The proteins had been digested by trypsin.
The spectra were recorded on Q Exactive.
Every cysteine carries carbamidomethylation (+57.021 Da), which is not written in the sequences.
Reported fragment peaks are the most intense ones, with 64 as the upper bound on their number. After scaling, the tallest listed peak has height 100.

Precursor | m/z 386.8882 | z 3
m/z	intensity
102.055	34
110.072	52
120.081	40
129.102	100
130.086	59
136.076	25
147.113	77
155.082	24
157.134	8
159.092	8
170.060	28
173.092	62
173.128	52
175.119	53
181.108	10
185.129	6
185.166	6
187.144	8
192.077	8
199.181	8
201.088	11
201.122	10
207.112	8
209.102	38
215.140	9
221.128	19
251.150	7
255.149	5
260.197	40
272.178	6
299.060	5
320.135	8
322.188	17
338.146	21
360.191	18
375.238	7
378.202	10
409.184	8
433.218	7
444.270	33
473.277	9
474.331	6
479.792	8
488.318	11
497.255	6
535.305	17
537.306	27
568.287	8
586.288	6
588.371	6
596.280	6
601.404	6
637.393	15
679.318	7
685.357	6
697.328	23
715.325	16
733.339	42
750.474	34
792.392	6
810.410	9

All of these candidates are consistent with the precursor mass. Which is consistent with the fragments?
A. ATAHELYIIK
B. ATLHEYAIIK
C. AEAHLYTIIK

(C)
Count the b and y ions that match: 4 for A, 4 for B and 10 for C.

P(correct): 99%
Ions assigned:
ion	m/z
imm(E)	102.055
imm(H)	110.072
y1-18	129.102
y1-17	130.086
imm(Y)	136.076
y1	147.113
a2	173.092
y3^2	187.144
b2	201.088
y2	260.197
internal EAH-18	320.135
internal AHL	322.188
internal EAH	338.146
internal LYT-18	360.191
internal LYT	378.202
b4	409.184
y7^2	444.270
y4	474.331
y8^2	479.792
y9-18^2	535.305
y5	637.393
y6	750.474